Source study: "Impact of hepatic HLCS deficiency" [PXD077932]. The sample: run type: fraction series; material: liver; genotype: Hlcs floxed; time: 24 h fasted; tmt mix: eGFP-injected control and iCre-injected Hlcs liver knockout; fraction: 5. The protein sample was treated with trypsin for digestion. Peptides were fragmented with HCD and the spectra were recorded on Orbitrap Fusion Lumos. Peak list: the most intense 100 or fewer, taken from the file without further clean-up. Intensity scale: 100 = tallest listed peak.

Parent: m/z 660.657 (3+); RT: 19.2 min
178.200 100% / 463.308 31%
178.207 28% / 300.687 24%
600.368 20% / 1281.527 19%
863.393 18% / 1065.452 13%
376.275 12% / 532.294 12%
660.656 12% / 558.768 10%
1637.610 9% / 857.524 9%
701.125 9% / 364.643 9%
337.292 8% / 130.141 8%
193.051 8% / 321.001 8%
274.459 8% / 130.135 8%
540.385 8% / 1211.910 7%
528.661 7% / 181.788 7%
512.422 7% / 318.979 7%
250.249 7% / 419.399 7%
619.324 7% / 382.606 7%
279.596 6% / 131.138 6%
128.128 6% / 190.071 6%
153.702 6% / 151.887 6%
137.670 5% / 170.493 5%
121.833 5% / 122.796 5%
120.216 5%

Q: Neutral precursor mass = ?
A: Neutral mass: 1978.949 Da; formula: (m/z − 1.00728) × 3.

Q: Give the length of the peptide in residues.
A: The peptide has 14 residues.

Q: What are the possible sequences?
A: [+229.1629]-SSQSEN[+0.9840]SDSEVHSK[+229.1629], 98%

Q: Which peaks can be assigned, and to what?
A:
- reporter ion, 128.128
- reporter ion, 130.135
- reporter ion, 130.141
- reporter ion, 131.138
- y3 2+, 300.687
- y1, 376.275
- y2, 463.308
- b3, 532.294
- y3, 600.368
- b4, 619.324
- p 3+, 660.656
- b6, 863.393
- b8, 1065.452
- b10, 1281.527

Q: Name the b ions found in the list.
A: b3, b4, b6, b8 and b10.

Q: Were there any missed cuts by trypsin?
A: There are none.

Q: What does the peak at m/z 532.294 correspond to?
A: The peak at m/z 532.294 is b3: the first 3 residues (SSQ), charge 1+.